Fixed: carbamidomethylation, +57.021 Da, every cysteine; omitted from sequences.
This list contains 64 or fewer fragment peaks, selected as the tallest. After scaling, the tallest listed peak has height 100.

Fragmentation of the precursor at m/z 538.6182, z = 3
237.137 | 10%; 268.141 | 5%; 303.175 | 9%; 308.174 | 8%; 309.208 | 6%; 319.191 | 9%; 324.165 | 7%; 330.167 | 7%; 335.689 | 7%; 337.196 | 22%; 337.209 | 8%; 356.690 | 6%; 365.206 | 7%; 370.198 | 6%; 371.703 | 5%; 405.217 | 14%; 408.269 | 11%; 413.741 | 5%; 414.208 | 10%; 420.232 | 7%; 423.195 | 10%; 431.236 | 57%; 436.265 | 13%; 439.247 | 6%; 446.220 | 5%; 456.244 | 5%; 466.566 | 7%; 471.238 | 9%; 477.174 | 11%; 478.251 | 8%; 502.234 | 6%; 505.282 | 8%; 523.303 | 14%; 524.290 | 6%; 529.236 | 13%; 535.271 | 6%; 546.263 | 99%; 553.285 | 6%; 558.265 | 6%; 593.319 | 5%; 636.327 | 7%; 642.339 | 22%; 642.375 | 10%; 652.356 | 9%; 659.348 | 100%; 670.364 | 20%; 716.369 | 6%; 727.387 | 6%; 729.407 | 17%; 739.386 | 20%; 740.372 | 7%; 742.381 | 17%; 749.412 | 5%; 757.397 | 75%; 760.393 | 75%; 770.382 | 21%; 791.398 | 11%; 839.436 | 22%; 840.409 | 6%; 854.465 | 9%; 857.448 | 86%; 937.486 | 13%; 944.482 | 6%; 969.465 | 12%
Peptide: KAHVSFSPTLDQQR (very strong)
Modifications: none; Molecular formula: C70H112N22O22; Precursor error: +0.4 ppm; Matched intensity: 78%; Bonds covered: 10 of 13; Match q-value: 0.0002
Identified fragments: 303.18 y2, 308.17 internal AHV, 309.21 a3, 319.19 b3-H2O, 324.17 internal HVS, 330.17 internal TLD, 335.69 b6++, 337.20 b3, 370.20 b7-H2O++, 408.27 a4, 414.21 y3-NH3, 431.24 y3, 436.27 b4, 471.24 internal HVSF, 478.25 b9++, 505.28 b5-H2O, 523.30 b5, 529.24 y4-NH3, 546.26 y4, 642.38 a6, 652.36 b6-H2O, 659.35 y5, 670.36 b6, 729.41 a7, 739.39 b7-H2O, 740.37 b7-NH3, 742.38 y6-H2O, 757.40 b7, 760.39 y6, 839.44 y7-H2O, 840.41 y7-NH3, 854.47 b8, 857.45 y7, 937.49 b9-H2O, 944.48 y8

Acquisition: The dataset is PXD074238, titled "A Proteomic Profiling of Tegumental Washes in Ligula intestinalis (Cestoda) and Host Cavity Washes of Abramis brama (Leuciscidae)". The sample: extract: PBS wash with protease inhibitors. The digestion used trypsin. Spectrometer: timsTOF Pro.